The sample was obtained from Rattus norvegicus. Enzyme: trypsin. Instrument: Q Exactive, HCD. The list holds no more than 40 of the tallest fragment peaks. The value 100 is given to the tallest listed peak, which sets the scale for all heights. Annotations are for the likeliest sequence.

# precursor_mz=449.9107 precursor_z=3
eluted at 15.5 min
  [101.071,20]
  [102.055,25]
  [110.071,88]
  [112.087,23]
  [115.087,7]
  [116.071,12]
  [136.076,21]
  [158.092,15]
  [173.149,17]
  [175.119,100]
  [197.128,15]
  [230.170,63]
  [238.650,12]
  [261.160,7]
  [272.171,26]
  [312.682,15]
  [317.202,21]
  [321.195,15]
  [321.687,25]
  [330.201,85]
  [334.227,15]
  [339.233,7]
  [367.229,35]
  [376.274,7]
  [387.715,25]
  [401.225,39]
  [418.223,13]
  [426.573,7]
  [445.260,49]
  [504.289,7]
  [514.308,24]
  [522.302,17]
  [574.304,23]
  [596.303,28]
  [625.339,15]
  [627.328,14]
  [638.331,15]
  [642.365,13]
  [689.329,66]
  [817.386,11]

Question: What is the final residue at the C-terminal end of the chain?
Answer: R = arginine.

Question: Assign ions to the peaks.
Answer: [(101.07, "Imm-Q"), (102.06, "Imm-E"), (112.09, "Imm-R-17"), (158.09, "y1-17"), (175.12, "y1"), (230.17, "cleaved tag"), (317.20, "b1"), (321.20, "y5-18^2"), (321.69, "y5-17^2"), (330.20, "y5^2"), (387.72, "y6^2"), (401.23, "y3-17"), (445.26, "b2"), (514.31, "y4-17"), (574.30, "b3"), (642.37, "y5-17"), (689.33, "b4"), (817.39, "b5")]

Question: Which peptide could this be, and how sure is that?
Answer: (+229.16)-SQEDQLSRR
Certainty: confident

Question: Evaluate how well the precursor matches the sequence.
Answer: Compared with the calculated m/z (449.9108), the error amounts to -0.2 ppm.